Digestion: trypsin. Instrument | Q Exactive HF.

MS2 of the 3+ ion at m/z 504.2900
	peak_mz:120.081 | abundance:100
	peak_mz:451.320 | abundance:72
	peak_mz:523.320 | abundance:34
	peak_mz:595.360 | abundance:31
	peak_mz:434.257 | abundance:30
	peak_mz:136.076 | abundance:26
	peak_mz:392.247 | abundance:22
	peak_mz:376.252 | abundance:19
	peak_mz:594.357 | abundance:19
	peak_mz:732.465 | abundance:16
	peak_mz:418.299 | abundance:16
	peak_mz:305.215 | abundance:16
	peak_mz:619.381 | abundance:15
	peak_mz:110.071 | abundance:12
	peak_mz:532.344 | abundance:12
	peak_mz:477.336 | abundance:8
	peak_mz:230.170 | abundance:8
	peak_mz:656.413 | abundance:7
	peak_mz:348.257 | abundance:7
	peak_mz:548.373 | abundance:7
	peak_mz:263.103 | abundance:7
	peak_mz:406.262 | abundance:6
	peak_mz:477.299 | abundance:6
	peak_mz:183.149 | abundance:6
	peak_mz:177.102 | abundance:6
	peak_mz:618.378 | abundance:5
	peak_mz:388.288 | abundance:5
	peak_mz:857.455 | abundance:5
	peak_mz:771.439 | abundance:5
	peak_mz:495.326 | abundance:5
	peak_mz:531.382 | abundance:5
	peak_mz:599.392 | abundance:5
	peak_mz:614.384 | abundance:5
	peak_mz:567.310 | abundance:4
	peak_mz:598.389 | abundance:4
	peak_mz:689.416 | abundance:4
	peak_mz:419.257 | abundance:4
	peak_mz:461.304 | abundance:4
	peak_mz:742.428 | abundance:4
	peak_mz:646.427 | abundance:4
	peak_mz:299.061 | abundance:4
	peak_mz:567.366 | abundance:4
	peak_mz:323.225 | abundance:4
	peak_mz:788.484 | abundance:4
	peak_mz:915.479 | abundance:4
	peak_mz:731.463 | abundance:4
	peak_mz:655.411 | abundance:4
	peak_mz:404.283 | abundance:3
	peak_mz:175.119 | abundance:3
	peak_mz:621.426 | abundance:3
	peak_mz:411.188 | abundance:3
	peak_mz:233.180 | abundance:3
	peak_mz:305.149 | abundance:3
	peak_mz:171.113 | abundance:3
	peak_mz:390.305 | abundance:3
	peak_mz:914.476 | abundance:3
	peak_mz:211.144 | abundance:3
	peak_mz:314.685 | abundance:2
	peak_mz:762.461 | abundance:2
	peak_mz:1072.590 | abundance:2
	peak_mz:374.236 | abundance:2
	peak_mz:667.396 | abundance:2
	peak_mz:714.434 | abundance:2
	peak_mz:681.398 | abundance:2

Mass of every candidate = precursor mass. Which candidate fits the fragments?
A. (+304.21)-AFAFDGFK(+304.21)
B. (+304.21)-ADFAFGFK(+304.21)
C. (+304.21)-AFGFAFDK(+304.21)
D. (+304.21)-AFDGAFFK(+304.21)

Result: A, (+304.21)-AFAFDGFK(+304.21). For the b and y ions, the match counts are 6 for A, 4 for B, 3 for C and 4 for D.

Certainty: very strong
Ion assignments:
120.08,Imm-F
263.10,int. FD
305.22,cleaved tag
348.26,a1
376.25,b1
451.32,y1
495.33,a2
523.32,b2
594.36,b3
598.39,y2
655.41,y3